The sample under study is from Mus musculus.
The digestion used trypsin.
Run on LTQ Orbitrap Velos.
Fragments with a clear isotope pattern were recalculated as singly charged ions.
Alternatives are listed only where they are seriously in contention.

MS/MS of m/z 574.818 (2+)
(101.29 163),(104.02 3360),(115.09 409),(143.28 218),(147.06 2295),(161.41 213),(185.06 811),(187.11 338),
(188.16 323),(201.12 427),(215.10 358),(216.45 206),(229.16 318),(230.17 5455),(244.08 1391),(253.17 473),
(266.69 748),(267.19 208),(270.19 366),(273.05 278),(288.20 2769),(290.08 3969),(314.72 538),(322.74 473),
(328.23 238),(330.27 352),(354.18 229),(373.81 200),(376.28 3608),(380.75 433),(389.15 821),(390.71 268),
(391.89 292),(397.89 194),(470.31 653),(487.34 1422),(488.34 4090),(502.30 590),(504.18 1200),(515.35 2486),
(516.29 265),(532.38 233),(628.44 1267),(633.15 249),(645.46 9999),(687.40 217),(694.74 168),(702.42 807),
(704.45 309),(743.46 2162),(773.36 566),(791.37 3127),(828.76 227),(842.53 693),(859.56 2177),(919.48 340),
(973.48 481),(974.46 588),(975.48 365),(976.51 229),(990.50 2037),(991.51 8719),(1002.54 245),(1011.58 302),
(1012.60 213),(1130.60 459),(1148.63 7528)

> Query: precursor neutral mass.
The calculation (m/z − 1.00728) × 2 returns 1147.621 Da.

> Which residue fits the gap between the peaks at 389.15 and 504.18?
The gap comes to 115.03. The residue that fits is aspartate (D), residue mass 115.03.

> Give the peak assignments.
y1 +K(tmt) 376.28, y2 +R 532.38, y3 +I 645.46, y4 2+ +D 380.75, y5 +V 859.56, b2 +C(pam)D 290.08, b3 +V 389.15, b4 +D 504.18, b6 +IR 773.36, y2-NH3 515.35, y3-NH3 628.44, y4-NH3 743.46, y5-NH3 842.53, a1 147.06, precursor 1148.63, intact tag 230.17

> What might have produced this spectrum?
1. C(pam)DVDIRK(tmt), highly likely, 95%

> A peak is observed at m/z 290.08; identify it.
At m/z 290.08: b2, corresponding to the first 2 residues (CD), charge 1+.